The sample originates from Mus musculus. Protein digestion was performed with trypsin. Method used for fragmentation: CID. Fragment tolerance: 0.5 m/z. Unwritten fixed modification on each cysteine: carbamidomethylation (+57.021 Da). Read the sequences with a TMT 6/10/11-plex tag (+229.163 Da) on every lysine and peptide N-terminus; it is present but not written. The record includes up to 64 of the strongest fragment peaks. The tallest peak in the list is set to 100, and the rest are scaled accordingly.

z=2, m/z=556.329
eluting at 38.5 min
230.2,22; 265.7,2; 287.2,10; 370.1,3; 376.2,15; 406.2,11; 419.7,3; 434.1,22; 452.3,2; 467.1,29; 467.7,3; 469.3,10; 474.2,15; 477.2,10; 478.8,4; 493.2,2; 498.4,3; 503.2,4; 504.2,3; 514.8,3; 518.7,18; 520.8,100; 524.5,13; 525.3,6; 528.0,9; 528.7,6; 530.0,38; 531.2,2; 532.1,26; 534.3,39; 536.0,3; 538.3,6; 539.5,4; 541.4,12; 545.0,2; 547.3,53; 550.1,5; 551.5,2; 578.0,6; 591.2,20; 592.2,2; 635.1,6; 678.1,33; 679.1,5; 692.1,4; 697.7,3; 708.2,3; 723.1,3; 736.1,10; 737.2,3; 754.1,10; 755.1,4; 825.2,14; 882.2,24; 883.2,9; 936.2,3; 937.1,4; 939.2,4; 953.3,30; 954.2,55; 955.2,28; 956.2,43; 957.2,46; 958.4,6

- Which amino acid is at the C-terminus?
  Residue: lysine (K).

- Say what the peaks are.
  - y_1, 376.2
- y_2, 477.2
- y_3, 534.3
- y_4, 591.2
- y_5, 678.1
- y_6, 825.2
- b_1, 287.2
- b_2, 434.1
- b_5, 635.1
- b_6, 736.1
- b_3-H2O, 503.2
- a_2, 406.2
- a_3, 493.2
- p-H2O++, 547.3
- y_4 iso1, 592.2
- y_5 iso1, 679.1
- b_6 iso1, 737.2

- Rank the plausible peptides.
  GFSGGTK (confidence 99%)

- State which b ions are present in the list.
  b1, b2, b5 and b6.

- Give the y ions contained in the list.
  y1, y2, y3, y4, y5 and y6.